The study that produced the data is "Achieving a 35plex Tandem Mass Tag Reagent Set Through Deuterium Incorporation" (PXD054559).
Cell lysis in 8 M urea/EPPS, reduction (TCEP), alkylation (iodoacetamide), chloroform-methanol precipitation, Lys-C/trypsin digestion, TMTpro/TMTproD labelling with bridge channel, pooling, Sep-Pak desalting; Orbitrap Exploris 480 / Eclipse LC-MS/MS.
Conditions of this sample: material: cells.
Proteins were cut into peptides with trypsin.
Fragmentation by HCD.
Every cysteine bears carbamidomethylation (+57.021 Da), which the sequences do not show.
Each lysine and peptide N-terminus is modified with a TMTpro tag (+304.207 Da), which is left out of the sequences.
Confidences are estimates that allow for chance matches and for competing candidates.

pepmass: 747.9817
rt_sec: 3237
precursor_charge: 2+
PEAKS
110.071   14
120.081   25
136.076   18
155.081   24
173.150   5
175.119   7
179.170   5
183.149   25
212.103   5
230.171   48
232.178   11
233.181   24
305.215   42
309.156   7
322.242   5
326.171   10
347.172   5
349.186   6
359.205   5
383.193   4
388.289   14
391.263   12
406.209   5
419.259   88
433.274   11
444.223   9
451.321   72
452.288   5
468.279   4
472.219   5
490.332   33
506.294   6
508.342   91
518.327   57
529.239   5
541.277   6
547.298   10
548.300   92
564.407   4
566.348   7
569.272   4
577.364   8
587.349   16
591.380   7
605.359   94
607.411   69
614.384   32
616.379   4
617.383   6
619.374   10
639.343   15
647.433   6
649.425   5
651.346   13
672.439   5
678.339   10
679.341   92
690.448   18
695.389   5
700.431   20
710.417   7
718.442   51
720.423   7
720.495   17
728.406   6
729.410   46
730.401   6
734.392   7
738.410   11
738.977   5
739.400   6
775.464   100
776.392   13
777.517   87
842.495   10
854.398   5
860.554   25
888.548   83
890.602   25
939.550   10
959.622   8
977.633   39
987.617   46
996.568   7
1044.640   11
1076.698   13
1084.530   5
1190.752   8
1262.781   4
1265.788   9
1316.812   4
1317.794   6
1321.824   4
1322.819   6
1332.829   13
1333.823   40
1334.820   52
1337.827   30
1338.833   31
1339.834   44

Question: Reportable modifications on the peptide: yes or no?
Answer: Modifications to report: none.

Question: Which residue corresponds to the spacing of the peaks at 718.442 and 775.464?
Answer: A gap of 57.022 fits glycine (G), residue mass 57.021.

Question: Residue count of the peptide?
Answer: 9 residues long.

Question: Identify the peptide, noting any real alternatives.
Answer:
- NVSIGIVGK: 0.99

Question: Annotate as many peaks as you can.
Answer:
305.215: whole tag
391.263: a1
419.259: b1
451.321: y1
490.332: a2
508.342: y2
518.327: b2
577.364: a3
587.349: b3-18
605.359: b3
607.411: y3
690.448: a4
700.431: b4-18
718.442: b4
720.495: y4
738.977: prec-18(2+)
775.464: b5
777.517: y5
860.554: a6
888.548: b6
890.602: y6
959.622: y7-18
977.633: y7
987.617: b7
1044.640: b8
1076.698: y8
Likely interfering peptide: QDMPPPGGYGPIDYK (3+), giving b2 548.300, y2 614.384, b3 679.341, y3 729.410, b4 776.392, y4 842.495, y5 939.550, y6 996.568